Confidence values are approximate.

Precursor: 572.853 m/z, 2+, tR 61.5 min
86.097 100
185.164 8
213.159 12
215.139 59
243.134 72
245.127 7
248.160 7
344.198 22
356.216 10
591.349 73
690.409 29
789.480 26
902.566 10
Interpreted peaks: 248.160 = y2, 591.349 = y5, 690.409 = y6, 789.480 = y7, 902.566 = y8, 243.134 = b2, 356.216 = b3, 215.139 = a2, 185.164 = int IV-CO, 213.159 = int IV, 245.127 = int PF, 344.198 = int VPF, 86.097 = L/I immonium
Best hit: LEIVVPFVTK
ID confidence: confident
Modified residues: none | Formula: C56H93N11O14 | Intensity explained: 100% | Backbone bonds with an ion: 5 of 9 | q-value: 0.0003 | Taxon: Saccharomyces cerevisiae

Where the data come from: The sample under study is from Saccharomyces cerevisiae. IgG affinity purification of protein A-tagged NAT subunits with ribosomes; overnight trypsin digestion; nanoLC C18 50 cm column, 98 min gradient; Q Exactive Plus, positive mode, Top20 data-dependent HCD. Recorded for this sample: strain: BY4741; material: cells; genotype: MAK3-protein A tagged; treatment: bait Mak3p (NatC); extract: IgG affinity purification of translating ribosomes (sel-TRAP). Digestion protease: trypsin. The fragmentation method was HCD.